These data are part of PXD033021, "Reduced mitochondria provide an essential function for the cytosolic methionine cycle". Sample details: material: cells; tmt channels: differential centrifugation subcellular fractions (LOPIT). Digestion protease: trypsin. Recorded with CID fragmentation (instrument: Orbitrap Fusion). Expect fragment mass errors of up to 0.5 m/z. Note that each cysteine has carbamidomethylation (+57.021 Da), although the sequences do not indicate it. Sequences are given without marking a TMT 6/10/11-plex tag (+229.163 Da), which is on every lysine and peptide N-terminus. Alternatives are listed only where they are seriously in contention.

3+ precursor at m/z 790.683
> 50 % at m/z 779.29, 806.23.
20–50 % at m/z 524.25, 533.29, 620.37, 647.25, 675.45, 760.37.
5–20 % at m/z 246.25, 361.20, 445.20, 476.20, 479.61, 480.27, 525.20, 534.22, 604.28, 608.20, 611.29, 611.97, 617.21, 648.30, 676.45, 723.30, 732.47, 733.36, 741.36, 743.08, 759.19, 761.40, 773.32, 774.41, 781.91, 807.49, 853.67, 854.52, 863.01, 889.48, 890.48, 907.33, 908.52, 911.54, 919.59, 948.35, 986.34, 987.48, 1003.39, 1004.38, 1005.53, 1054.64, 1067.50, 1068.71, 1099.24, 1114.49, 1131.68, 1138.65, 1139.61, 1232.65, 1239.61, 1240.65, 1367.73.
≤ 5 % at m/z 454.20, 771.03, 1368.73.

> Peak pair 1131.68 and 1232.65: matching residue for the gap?
The gap comes to 100.97. The residue that fits is threonine (T), residue mass 101.05.

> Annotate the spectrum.
246.25 y2 +AR
361.20 y3 +D
476.20 y4 +D
533.29 y5 +G
647.25 y6 +N
760.37 y7 +L
889.48 y8 +E
445.20 y8^2
1003.39 y9 +N
1131.68 y10 +Q
1232.65 y11 +T
617.21 y11^2
604.28 b3 +CDV
675.45 b4 +A
907.33 b6 +MT
1067.50 b7 +C
1138.65 b8 +A
1239.61 b9 +T
620.37 b9^2
1367.73 b10 +Q
741.36 b11^2 +N
919.59 b14^2 +ELN
948.35 b15^2 +G
1114.49 y10-NH3
723.30 y13-H2O^2
611.29 b9-H2O^2
853.67 b13-H2O^2
806.23 b12^2 or b5
534.22 y5+i
648.30 y6+i
676.45 b4+i
761.40 y7+i
890.48 y8+i
908.52 b6+i
1139.61 b8+i
1240.65 b9+i
1368.73 b10+i

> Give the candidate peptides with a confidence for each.
CDVAMTCATQNELNGDDAR, confident, 99%